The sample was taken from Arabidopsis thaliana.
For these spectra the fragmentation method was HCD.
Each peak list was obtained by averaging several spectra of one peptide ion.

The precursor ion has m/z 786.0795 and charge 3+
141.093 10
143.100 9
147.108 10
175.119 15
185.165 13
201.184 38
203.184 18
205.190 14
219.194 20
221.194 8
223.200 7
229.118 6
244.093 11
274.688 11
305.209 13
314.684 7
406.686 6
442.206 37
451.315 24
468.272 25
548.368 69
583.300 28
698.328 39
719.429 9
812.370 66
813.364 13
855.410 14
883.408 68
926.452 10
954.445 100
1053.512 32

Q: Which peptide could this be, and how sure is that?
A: (itraq8)-YDDNAAVVIDQEGNPK(itraq8)
Confidence: secure, 99%

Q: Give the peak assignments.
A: 229.12 is int(ID), 244.09 is int(DQ), 274.69 is y2^2+, 305.21 is intact tag, 451.32 is y1, 468.27 is b1, 548.37 is y2, 583.30 is b2, 698.33 is b3, 719.43 is y4, 812.37 is b4, 813.36 is b4 13C, 855.41 is a5, 883.41 is b5, 926.45 is a6, 954.45 is b6, 1053.51 is b7

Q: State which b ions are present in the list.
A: b1, b2, b3, b4, b5, b6 and b7.

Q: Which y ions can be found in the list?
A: y1, y2 and y4.

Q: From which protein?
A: Large ribosomal subunit protein uL14c (rpl14, P56792), residues 79 to 94.

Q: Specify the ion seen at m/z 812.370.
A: m/z: 812.370 | Ion: b4 | Description: the first 4 residues (YDDN), charge 1+